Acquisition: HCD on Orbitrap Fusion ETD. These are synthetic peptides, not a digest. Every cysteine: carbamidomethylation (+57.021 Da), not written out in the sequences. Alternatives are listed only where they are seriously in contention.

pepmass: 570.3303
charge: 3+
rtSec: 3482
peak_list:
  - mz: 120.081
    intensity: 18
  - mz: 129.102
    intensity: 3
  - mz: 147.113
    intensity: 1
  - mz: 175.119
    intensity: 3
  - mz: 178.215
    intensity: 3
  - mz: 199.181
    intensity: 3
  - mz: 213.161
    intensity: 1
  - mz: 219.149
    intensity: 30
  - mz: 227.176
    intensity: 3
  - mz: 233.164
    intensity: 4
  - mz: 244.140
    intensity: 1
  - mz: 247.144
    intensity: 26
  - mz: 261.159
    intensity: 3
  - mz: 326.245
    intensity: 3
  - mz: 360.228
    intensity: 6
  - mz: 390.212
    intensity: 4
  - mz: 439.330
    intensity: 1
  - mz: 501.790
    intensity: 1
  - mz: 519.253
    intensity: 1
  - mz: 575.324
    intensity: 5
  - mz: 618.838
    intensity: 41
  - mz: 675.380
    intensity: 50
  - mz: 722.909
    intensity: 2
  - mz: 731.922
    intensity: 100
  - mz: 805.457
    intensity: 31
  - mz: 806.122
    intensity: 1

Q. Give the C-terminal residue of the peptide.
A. Arginine, written R.

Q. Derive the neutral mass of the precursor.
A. 1707.969 Da, which is the difference m/z − 1.00728 multiplied by 3.

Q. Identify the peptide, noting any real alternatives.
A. {"VFLLSFIRTLESQR": "99%"}

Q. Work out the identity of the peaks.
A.
175.119 → y1
390.212 → y3
519.253 → y4
501.790 → y8 2+
575.324 → y9 2+
618.838 → y10 2+
675.380 → y11 2+
731.922 → y12 2+
805.457 → y13 2+
247.144 → b2
360.228 → b3
219.149 → a2
199.181 → internal LL-CO
227.176 → internal LL
233.164 → internal FL-CO
261.159 → internal FL
120.081 → immonium F

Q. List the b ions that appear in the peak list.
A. b2 and b3.

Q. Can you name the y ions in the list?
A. y1, y3, y4, y8, y9, y10, y11, y12 and y13.